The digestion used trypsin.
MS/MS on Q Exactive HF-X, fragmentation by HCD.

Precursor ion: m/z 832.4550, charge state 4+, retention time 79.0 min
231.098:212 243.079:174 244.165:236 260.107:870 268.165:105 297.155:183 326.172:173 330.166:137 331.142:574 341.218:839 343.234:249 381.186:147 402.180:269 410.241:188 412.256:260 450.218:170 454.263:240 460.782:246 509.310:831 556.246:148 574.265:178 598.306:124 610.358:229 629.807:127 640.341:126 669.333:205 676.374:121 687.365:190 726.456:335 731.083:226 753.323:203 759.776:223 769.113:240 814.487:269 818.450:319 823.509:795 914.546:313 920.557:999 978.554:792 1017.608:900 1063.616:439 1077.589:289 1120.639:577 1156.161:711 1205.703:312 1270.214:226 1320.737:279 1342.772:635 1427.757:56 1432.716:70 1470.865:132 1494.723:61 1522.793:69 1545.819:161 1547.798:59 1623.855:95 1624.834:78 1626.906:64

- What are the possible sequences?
  MQAAATLTEVANGIESLGVKPDLPPPPSKAPVK, 0.99

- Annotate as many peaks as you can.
  y9 = 920.557; y10 = 1017.608; b2 = 260.107; y10²⁺ = 509.310; y8 = 823.509; y19²⁺ = 978.554; y23²⁺ = 1156.161; y13 = 1342.772; y22²⁺ = 1120.639; b3 = 331.142; y21²⁺ = 1063.616; y7 = 726.456; y24²⁺ = 1205.703; y26²⁺ = 1320.737; b4 = 402.180; y8²⁺ = 412.256; y3 = 343.234; y9²⁺ = 460.782; internal KPDL = 454.263; y25²⁺ = 1270.214; internal TE = 231.098; b7-H2O = 669.333; internal PPSK = 410.241; b6 = 574.265; b2-NH3 = 243.079; internal PDL = 326.172; internal TEV = 330.166; y14 = 1470.865; internal APV = 268.165